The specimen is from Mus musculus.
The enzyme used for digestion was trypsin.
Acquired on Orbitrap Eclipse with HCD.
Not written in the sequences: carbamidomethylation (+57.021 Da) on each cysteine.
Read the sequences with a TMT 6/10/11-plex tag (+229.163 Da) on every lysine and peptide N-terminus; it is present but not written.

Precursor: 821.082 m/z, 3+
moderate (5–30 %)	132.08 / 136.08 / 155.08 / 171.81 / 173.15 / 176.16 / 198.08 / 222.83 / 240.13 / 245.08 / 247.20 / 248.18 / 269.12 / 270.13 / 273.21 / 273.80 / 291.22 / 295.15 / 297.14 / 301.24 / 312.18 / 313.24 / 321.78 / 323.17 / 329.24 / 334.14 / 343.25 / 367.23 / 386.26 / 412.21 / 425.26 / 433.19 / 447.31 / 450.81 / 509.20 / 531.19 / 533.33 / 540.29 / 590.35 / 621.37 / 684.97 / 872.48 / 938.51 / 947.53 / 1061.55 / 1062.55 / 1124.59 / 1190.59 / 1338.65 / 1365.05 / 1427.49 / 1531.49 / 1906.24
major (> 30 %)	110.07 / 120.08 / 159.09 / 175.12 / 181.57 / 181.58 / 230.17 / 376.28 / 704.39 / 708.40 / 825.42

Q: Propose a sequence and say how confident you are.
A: {"VGFGNLEDEFWLGLDN[Deamidated]IHR": "99%"}

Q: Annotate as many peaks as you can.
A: y(1) at 175.12 | y(2) at 312.18 | y(3) at 425.26 | y(4) at 540.29 | y(7) at 825.42 | y(8) at 938.51 | y(9) at 1124.59 | b(1) at 329.24 | b(2) at 386.26 | b(3) at 533.33 | b(4) at 590.35 | b(5) at 704.39 | b(8) at 1061.55 | b(9) at 1190.59 | y(2)-NH3 at 295.15 | a(1) at 301.24 | immonium H at 110.07 | immonium F at 120.08 | immonium W at 159.09 | tag ion at 230.17 | b(8) iso1 at 1062.55